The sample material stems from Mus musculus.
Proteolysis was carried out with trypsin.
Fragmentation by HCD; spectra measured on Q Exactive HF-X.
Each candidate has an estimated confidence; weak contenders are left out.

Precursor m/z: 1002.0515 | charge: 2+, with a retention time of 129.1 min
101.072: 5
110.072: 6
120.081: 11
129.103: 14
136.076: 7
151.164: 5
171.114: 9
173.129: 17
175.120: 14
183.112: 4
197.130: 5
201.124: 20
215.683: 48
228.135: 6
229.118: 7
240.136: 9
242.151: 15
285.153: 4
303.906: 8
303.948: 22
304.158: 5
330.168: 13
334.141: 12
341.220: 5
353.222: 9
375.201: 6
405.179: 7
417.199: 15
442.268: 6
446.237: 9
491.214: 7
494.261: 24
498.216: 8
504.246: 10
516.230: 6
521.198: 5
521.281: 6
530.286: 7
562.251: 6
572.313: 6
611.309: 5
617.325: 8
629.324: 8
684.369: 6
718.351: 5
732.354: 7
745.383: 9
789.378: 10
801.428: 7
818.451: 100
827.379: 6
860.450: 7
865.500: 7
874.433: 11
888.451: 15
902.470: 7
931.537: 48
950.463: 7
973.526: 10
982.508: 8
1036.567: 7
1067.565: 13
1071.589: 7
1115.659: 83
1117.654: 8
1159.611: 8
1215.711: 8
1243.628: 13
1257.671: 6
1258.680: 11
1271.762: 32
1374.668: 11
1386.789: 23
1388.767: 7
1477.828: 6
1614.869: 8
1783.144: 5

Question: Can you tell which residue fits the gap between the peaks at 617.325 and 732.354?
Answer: With a residue mass of 115.027, aspartate (D) matches the gap of 115.029.

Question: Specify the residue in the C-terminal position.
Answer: R, that is, arginine.

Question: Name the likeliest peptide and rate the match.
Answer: VAAFDLDGVLALPSIAGAFR
Probability: 0.99

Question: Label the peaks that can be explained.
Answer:
* 175.120 = y1
* 521.281 = y5
* 818.451 = y8
* 931.537 = y9
* 1115.659 = y11
* 1271.762 = y13
* 1386.789 = y14
* 1614.869 = y16
* 171.114 = b2
* 242.151 = b3
* 504.246 = b5
* 617.325 = b6
* 732.354 = b7
* 789.378 = b8
* 888.451 = b9
* 801.428 = y8-NH3
* 860.450 = a9
* 173.129 = int SI-CO
* 183.112 = int SI-H2O
* 201.124 = int SI
* 229.118 = int DL
* 334.141 = int AFD
* 341.220 = int GVLA
* 405.179 = int AAFD
* 491.214 = int FDLD
* 120.081 = imm. F

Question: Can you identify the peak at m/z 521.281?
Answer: It is y5 at m/z 521.281: the last 5 residues (AGAFR), charge 1+.

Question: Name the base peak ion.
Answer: The peak at m/z 818.451 comes from y8, that is, the last 8 residues (PSIAGAFR), charge 1+.

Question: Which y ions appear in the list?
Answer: y1, y5, y8, y9, y11, y13, y14 and y16.